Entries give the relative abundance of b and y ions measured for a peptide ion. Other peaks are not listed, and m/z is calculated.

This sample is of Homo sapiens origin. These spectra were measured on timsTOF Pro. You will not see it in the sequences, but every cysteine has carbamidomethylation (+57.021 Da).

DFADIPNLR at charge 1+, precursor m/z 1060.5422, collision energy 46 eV
288.203 577 y2+
612.383 999 y5+
773.346 209 b7+
798.447 315 y7+
945.515 587 y8+

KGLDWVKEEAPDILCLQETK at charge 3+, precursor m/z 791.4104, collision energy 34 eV
414.242 671 b7++
478.764 698 b8++
505.262 486 y4+
578.803 678 b10++
600.314 732 b5+
608.816 725 y10++
618.346 452 y5+
627.330 534 b11++
644.334 759 y11++
684.843 814 b12++
699.382 404 b6+
708.856 417 y12++
741.385 520 b13++
778.376 301 y6+
797.927 657 b14++
827.477 725 b7+
891.460 841 y7+
934.485 691 b16++
956.520 240 b8+
979.998 609 y16++
1004.544 390 y8+
1037.512 534 y17++
1063.035 301 b18++
1119.571 62 y9+
1156.600 999 b10+
1216.624 410 y10+

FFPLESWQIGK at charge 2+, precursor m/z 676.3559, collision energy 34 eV
317.218 429 y3+
392.197 570 b3+
445.277 333 y4+
631.356 287 y5+
634.324 379 b5+
718.388 479 y6+
847.431 999 y7+
960.515 360 y8+
1057.568 757 y9+

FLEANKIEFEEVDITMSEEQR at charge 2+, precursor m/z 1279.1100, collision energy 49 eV
303.178 999 y2+
703.377 562 b6+
816.461 230 b7+
1108.494 597 y9+
1677.837 528 b14+

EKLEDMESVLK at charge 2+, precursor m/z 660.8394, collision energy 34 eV
446.297 615 y4+
500.271 661 b4+
575.340 876 y5+
615.298 999 b5+
821.407 577 y7+
950.450 469 y8+
1061.482 676 b9+
1063.534 715 y9+

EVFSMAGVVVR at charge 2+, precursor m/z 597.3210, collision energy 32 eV
373.256 242 y3+
472.324 218 y4+
529.346 458 y5+
600.383 999 y6+
731.423 700 y7+
818.455 814 y8+
821.386 392 b8+
965.524 990 y9+
1064.592 215 y10+

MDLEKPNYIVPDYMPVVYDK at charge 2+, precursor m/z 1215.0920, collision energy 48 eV
360.159 999 b3+
489.201 365 b4+
617.296 685 b5+
714.349 583 b6+
720.393 299 y6+
1104.539 153 b9+
1203.608 357 b10+
1415.688 569 b12+

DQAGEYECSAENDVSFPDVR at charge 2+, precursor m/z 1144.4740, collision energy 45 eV
315.130 726 b3+
486.267 871 y4+
501.194 401 b5+
633.336 999 y5+
664.257 632 b6+
720.367 845 y6+
793.300 521 b7+
819.436 589 y7+
934.463 692 y8+
953.331 709 b8+
1040.363 461 b9+
1048.506 785 y9+
1111.400 188 b10+
1177.548 854 y10+
1240.442 470 b11+
1248.585 504 y11+
1469.512 521 b13+
1624.691 401 y14+
1655.613 324 b15+